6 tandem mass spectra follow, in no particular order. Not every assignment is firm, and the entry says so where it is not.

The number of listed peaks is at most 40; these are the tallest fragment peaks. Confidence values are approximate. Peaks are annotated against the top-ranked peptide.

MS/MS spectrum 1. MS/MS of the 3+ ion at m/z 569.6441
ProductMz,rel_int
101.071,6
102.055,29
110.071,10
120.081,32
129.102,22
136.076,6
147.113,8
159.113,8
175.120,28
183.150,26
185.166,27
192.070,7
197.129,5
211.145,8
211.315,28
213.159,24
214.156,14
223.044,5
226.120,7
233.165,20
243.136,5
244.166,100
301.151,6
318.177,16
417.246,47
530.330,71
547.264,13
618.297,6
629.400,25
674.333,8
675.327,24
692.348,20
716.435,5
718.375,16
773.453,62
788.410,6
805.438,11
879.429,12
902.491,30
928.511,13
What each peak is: 101.071 = a1, 102.055 = imm(E), 110.071 = imm(H), 175.120 = y1, 185.166 = internal-VI-CO, 213.159 = internal-VI, 214.156 = a2, 243.136 = internal-LE, 301.151 = y2-NH3, 318.177 = y2, 417.246 = y3, 530.330 = y4, 547.264 = b5-NH3, 618.297 = b6-NH3, 629.400 = y5, 674.333 = b7-H2O, 675.327 = b7-NH3, 692.348 = b7, 716.435 = y6, 773.453 = y7, 788.410 = b8-NH3, 805.438 = b8, 902.491 = y8
Peptide matches:
1. QIAHNAGLEGSVIVE[+14.0157]R - 90%

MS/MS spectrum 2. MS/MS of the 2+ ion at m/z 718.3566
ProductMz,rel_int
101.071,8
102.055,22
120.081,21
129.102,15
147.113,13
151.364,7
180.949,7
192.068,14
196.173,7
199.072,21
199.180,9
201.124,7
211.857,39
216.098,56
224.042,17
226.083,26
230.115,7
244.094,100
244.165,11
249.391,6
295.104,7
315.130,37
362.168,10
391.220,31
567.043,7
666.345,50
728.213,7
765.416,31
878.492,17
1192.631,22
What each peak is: 101.071 = imm(Q), 102.055 = imm(E), 120.081 = imm(F), 129.102 = y1-H2O, 147.113 = y1, 216.098 = a2, 226.083 = b2-H2O, 230.115 = internal-QT, 244.094 = b2, 315.130 = b3, 391.220 = y3, 666.345 = y5, 765.416 = y6, 878.492 = y7, 1192.631 = y10
Peptide matches:
1. NEADQLVFQTE[+14.0157]K - 90%

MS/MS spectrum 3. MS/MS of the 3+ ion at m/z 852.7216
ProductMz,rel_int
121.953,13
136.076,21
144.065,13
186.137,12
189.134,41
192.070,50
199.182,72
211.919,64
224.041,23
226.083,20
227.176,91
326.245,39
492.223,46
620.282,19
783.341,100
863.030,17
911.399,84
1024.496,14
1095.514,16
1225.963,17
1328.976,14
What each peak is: 136.076 = imm(Y), 189.134 = y1, 199.182 = a2, 227.176 = b2, 326.245 = b3, 492.223 = y4, 620.282 = y5, 783.341 = y6, 911.399 = y7, 1024.496 = y8, 1095.514 = y9
Peptide matches:
1. ILVMNEDGTMNENALQYQGMDR[+14.0157] - 25%
2. ILVMNEDGTMNENALQYQGMD[+14.0157]R - 15%
3. none of these - 60%

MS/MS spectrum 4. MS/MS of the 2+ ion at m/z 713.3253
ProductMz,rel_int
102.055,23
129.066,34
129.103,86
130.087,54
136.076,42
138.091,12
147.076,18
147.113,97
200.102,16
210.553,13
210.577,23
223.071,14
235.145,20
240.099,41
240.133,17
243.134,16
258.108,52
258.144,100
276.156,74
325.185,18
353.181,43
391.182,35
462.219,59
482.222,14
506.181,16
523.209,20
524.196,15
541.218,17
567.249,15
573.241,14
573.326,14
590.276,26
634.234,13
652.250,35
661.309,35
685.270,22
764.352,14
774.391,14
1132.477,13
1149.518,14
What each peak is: 102.055 = a1, 129.103 = y1-H2O, 130.087 = y1-NH3, 147.113 = y1, 200.102 = internal-AQ, 240.099 = b2-H2O, 258.108 = b2, 258.144 = y2-H2O, 276.156 = y2, 353.181 = b3-H2O, 391.182 = y3, 462.219 = y4, 506.181 = b4-H2O, 523.209 = internal-QLE[+23.9581]Q, 524.196 = b4, 573.241 = y5-NH3, 590.276 = y5, 634.234 = b5-H2O, 652.250 = b5, 661.309 = y6, 774.391 = y7, 1132.477 = b10-H2O
Peptide matches:
1. EQLEQLAQADEK + an aluminium ion in place of three protons (+23.958 Da) (site open) - 90%

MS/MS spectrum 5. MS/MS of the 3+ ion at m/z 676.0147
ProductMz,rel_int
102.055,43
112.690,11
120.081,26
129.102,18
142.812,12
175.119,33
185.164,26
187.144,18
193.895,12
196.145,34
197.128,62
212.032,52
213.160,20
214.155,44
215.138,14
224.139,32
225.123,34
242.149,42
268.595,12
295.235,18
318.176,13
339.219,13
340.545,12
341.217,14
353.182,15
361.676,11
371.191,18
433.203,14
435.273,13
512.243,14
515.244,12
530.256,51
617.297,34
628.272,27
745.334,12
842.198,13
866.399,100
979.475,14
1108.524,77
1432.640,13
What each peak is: 102.055 = imm(E), 129.102 = y1-H2O, 185.164 = a2, 213.160 = b2, 318.176 = y3, 341.217 = b3, 433.203 = y4, 530.256 = y5
Peptide matches:
1. VLQQPNC[+71.0371]LEVTISPN[+0.9840]GNK - 90%

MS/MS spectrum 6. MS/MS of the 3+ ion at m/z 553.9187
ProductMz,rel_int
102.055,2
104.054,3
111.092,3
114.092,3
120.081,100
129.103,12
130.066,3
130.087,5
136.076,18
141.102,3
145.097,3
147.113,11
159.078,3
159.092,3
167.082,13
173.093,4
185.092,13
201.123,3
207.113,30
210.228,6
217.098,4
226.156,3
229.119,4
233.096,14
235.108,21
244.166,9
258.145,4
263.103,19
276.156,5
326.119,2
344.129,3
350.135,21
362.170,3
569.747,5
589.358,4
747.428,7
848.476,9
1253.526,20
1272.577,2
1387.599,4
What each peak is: 102.055 = imm(E), 120.081 = imm(F), 129.103 = y1-H2O, 130.087 = y1-NH3, 136.076 = imm(Y), 147.113 = y1, 226.156 = y2-H2O, 235.108 = a2, 244.166 = y2, 263.103 = b2, 569.747 = b9²⁺, 1253.526 = b10
Peptide matches:
1. DFRDFDRGEN[+0.9840]YPK - 80%
2. none of these - 20%

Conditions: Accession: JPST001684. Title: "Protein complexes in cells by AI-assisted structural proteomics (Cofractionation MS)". Species of origin: Bacillus subtilis subsp. subtilis str. 168. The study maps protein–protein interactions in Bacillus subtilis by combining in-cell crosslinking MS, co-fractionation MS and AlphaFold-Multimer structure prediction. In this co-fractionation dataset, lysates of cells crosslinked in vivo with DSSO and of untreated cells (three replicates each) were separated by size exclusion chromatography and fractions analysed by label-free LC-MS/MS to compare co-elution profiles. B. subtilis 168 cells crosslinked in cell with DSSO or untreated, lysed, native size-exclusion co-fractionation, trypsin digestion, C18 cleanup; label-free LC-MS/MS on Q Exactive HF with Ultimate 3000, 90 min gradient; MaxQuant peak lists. The peptides come from proteins digested with trypsin.